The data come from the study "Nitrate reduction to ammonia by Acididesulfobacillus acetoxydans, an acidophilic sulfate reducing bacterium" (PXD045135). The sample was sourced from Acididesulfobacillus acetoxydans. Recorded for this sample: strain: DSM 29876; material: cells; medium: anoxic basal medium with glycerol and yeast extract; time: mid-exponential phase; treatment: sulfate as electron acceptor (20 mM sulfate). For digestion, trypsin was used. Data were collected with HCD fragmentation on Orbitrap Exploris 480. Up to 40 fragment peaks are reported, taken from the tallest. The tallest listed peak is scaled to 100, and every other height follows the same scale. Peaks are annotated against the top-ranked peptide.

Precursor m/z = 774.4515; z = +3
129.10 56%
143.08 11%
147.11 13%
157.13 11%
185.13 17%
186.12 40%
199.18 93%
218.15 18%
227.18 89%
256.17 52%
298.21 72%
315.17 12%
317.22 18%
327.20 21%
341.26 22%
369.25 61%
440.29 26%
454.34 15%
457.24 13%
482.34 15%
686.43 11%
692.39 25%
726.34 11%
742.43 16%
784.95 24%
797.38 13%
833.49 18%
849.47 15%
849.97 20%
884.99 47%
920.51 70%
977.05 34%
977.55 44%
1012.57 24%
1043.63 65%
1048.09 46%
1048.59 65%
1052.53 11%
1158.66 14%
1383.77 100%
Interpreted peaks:
| m/z | ion |
|---|---|
| 129.10 | y1-H2O |
| 143.08 | internal AA |
| 147.11 | y1 |
| 157.13 | internal LA-CO |
| 185.13 | internal LA |
| 186.12 | internal GK |
| 199.18 | a2 |
| 218.15 | y2 |
| 227.18 | b2 |
| 256.17 | internal LAA |
| 298.21 | b3 |
| 315.17 | internal EGK |
| 317.22 | y3 |
| 327.20 | internal AALA |
| 341.26 | a4 |
| 369.25 | b4 |
| 454.34 | a5 |
| 482.34 | b5 |
| 686.43 | y6 |
| 692.39 | y12++ |
| 784.95 | y14++ |
| 833.49 | y7 |
| 849.47 | y15++ |
| 849.97 | y15++ 13C |
| 884.99 | y16++ |
| 920.51 | y17++ |
| 977.05 | y18++ |
| 977.55 | y18++ 13C |
| 1012.57 | y19++ |
| 1043.63 | y9 |
| 1048.09 | y20++ |
| 1048.59 | y20++ 13C |
| 1158.66 | y10 |
| 1383.77 | y12 |
Assignment: LLAALAAEGKPQDPLFQQIVAK
Posterior probability: 99%
Runners-up: none close
Modifications: none | Formula: C107H177N27O30 | Theoretical neutral mass: 2320.3155 Da | Backbone bonds with an ion: 15 of 21 | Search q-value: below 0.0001 | Source protein: Pyruvate:ferredoxin oxidoreductase (DEACI_1060, A0A8S0XVN2) | Species: Acididesulfobacillus acetoxydans | Neutral mass: 2320.333 Da | Stretches of unproven order: G9-K10, P11-Q12, P14-L15, Q17-I19